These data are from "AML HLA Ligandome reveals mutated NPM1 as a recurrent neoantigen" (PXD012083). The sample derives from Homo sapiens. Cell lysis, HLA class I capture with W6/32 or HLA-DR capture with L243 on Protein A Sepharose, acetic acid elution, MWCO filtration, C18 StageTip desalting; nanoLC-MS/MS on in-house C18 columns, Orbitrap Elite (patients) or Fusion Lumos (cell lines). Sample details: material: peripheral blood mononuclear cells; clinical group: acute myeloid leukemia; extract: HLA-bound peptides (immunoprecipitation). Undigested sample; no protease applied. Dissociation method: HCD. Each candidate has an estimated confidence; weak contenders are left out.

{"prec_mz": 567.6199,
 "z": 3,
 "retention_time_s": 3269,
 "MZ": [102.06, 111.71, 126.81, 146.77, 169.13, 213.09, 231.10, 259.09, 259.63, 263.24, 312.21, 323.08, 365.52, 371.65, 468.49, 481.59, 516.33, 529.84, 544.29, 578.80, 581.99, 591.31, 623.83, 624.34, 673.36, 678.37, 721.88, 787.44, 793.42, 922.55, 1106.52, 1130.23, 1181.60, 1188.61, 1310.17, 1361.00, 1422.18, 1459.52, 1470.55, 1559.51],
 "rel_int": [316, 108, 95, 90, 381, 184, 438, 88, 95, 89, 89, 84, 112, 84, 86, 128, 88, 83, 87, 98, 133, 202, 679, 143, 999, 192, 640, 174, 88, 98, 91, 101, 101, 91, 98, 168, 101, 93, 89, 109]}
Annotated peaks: y5 591.31, y7 787.44, y11^2 623.83, y12^2 673.36, y13^2 721.88, y13^3 481.59, b2 259.09, a1 102.06, a2 231.10
Potential peptides:
1. EEPVDSRTPVTERVS: good
Formula: C70H117N21O28; Share of listed intensity explained: 51%; Backbone bonds with an ion: 5 of 14; Protein: Methyl-CpG-binding protein 2 (MECP2, P51608); Protein positions: 472-486; Organism: Homo sapiens